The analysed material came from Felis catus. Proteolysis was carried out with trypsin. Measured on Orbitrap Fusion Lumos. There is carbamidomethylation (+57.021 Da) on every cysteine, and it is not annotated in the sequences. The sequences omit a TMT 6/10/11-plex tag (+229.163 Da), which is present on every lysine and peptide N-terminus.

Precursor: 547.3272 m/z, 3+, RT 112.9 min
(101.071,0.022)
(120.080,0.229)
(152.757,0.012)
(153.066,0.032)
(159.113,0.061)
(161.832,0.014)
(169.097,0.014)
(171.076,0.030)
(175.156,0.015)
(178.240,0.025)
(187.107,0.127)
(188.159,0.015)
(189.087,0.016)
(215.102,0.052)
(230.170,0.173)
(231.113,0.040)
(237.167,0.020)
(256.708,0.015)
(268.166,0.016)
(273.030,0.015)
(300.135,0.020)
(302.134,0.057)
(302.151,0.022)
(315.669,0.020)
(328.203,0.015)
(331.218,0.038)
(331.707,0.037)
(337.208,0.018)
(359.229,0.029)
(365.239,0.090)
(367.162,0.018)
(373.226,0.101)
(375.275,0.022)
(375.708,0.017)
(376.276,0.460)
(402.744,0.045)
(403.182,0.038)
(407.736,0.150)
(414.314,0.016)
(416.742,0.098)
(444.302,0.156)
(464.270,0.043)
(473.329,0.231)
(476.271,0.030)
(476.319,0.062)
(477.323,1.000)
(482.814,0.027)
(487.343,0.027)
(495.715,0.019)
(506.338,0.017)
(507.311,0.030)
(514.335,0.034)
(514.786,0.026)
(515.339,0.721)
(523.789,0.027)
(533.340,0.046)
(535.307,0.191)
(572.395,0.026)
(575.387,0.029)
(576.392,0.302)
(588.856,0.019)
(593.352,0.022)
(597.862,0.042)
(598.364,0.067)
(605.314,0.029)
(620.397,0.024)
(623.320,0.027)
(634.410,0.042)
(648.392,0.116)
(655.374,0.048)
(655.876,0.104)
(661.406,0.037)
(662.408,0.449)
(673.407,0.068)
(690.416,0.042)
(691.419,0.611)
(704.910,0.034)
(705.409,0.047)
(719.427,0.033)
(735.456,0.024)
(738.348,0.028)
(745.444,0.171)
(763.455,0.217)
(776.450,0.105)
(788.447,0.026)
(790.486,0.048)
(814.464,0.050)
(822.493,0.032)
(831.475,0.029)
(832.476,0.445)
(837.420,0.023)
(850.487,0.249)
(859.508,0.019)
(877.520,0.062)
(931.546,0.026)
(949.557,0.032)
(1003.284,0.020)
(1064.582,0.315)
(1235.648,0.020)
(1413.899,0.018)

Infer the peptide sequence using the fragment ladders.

Neutral mass 1638.960 Da (precursor m/z 547.3272, 3+).

From a start of water plus a proton (19.018), the y ions read from the C-terminal end:
y1 376.276: +357.258 = K(+229.16)
y2 477.323: +101.047 = T
y3 576.392: +99.069 = V
y4 691.419: +115.027 = D
y5 790.486: +99.067 = V
y6 877.520: +87.034 = S
Between the last y ion and the whole peptide (MH+): 762.45 = an unread stretch

From the N-terminus, the b series, with one proton (1.007) as its origin:
b1 331.218: +330.211 = T with the terminal +229.16
b2 444.302: +113.084 = L/I
b3 515.339: +71.037 = A
b4 662.408: +147.069 = F
b5 763.455: +101.047 = T
b6 850.487: +87.032 = S
b7 949.557: +99.070 = V
b8 1064.582: +115.025 = D
Beyond the last b ion, up to the whole peptide (MH+, less water): 557.37 = an unread stretch

The spectrum matches TLAFTSVDVTK, whose calculated mass is 1638.960 Da. Caveat: nothing in these steps tells L from I.

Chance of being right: 0.99
Fragment assignments: 376.28: y1+, 477.32: y2+, 576.39: y3+, 691.42: y4+, 790.49: y5+, 877.52: y6+, 331.22: b1+, 444.30: b2+, 515.34: b3+, 662.41: b4+, 763.46: b5+, 850.49: b6+, 949.56: b7+, 1064.58: b8+, 673.41: y4-H2O+, 337.21: y4-H2O++, 859.51: y6-H2O+, 745.44: b5-H2O+, 832.48: b6-H2O+, 931.55: b7-H2O+, 487.34: a3+, 634.41: a4+, 735.46: a5+, 822.49: a6+, 159.11: SV-CO internal, 169.10: SV-H2O internal, 171.08: TS-H2O internal, 187.11: SV internal, 189.09: TS internal, 215.10: VD internal, 302.13: SVD internal, 403.18: TSVD internal, 120.08: Imm-F, 230.17: intact tag